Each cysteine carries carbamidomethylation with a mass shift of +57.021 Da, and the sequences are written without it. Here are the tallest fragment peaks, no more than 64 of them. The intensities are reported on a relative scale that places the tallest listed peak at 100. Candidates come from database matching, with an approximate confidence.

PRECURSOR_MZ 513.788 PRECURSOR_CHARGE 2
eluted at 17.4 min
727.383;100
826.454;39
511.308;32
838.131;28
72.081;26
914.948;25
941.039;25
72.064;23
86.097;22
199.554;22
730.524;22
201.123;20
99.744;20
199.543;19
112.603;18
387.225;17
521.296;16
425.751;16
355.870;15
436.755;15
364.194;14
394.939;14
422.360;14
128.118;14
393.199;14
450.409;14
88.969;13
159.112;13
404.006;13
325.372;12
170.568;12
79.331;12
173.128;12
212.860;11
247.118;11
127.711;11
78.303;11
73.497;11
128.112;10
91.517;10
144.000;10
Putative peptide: LSVSEAHKR
Conf.: 0.95
Close rivals: none close
Molecular formula: C43H75N15O14; Stretches of unproven order: L1-S2, A6-R9
Marked peaks: y4 (511.308), y6 (727.383), y6++ (364.194), y7 (826.454), b2 (201.123), b4 (387.225), a2 (173.128), Imm-V (72.081), Imm-L/I (86.097)

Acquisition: Sample: Schistosoma mansoni. Recorded for this sample: material: esophageal fragment of adult worm; time: adult, 45 days after mouse infection. Peptides were produced with trypsin as the protease. Spectrometer: Q Exactive HF.